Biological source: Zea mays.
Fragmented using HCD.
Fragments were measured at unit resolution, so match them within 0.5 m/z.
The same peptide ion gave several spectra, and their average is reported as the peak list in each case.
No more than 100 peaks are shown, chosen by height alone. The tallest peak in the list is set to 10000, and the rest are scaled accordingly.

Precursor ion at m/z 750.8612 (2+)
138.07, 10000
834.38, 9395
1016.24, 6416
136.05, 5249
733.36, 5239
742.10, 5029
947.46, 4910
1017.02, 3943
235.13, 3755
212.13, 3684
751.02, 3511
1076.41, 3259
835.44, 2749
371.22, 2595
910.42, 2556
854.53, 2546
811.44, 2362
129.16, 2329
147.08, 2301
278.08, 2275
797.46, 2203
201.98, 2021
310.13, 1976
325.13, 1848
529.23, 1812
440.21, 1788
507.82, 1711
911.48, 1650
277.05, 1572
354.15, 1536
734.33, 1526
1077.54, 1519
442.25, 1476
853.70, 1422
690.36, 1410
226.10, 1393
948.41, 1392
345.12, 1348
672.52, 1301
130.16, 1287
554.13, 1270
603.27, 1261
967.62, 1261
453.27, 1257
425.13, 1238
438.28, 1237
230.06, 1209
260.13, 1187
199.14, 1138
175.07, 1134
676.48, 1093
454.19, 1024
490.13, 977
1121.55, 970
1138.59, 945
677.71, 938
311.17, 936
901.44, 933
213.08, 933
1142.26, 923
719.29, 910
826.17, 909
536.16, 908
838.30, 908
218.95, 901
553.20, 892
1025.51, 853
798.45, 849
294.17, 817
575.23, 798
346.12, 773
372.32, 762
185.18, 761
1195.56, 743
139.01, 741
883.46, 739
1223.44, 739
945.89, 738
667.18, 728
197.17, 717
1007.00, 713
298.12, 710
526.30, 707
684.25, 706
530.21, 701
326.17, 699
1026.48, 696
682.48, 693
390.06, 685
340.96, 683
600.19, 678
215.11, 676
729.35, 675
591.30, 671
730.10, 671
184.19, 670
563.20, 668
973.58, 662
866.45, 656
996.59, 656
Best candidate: GGYM[Oxidation]EITGFSAPVR [secure, 99%]
Elemental formula: C66H101N17O21S
Explained intensity: 35%
Cleavages seen: 9 of 13
Order taken from the database: G1-Y3, G8-F9, P12-V13
Annotated peaks:
| m/z | ion |
|---|---|
| 175.07 | y1 |
| 371.22 | y3 |
| 442.25 | y4 |
| 529.23 | y5 |
| 733.36 | y7 |
| 834.38 | y8 |
| 947.46 | y9 |
| 1076.41 | y10 |
| 1223.44 | y11 |
| 278.08 | b3 |
| 425.13 | b4 |
| 554.13 | b5 |
| 667.18 | b6 |
| 354.15 | y3-NH3 |
| 260.13 | b3-H2O |
| 536.16 | b5-H2O |
| 742.10 | precursor-H2O(2+) |
| 136.05 | Y immonium |
| 372.32 | y3+i |
| 530.21 | y5+i |
| 734.33 | y7+i |
| 835.44 | y8+i |
| 948.41 | y9+i |
| 1077.54 | y10+i |